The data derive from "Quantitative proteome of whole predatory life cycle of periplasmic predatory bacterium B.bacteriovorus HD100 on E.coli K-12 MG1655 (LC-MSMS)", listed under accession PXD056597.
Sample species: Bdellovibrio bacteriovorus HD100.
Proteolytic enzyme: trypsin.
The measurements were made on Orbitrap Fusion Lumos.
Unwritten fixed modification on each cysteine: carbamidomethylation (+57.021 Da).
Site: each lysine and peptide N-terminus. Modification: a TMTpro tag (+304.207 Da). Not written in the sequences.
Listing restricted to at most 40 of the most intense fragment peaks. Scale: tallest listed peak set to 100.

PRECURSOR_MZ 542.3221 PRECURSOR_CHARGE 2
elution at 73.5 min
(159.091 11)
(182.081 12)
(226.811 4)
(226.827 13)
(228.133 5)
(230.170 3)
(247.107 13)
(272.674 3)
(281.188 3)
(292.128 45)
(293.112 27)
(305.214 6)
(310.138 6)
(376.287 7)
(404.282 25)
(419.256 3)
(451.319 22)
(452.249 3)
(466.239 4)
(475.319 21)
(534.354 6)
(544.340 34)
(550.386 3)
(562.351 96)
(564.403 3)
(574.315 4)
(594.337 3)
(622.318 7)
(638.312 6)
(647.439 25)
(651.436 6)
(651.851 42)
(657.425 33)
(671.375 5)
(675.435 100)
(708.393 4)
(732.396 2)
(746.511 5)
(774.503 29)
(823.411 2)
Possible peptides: {"VASLVQY": "almost certain, 99%"}
PTMs: only the fixed ones
Chemical formula: C44[13C]7H83N9[15N]2O14
Precursor neutral mass: 1082.630 Da
Order not shown by the fragments: none
What each peak is:
(159.091 11) = unassigned
(182.081 12) = y1
(226.811 4) = unassigned
(226.827 13) = unassigned
(228.133 5) = int. VQ
(230.170 3) = unassigned
(247.107 13) = unassigned
(272.674 3) = unassigned
(281.188 3) = unassigned
(292.128 45) = y2-H2O
(293.112 27) = y2-NH3
(305.214 6) = intact tag
(310.138 6) = y2
(376.287 7) = a1
(404.282 25) = b1
(419.256 3) = unassigned
(451.319 22) = unassigned
(452.249 3) = unassigned
(466.239 4) = unassigned
(475.319 21) = b2
(534.354 6) = a3
(544.340 34) = b3-H2O
(550.386 3) = unassigned
(562.351 96) = b3
(564.403 3) = unassigned
(574.315 4) = unassigned
(594.337 3) = unassigned
(622.318 7) = unassigned
(638.312 6) = unassigned
(647.439 25) = a4
(651.436 6) = unassigned
(651.851 42) = unassigned
(657.425 33) = b4-H2O
(671.375 5) = unassigned
(675.435 100) = b4
(708.393 4) = unassigned
(732.396 2) = unassigned
(746.511 5) = a5
(774.503 29) = b5
(823.411 2) = unassigned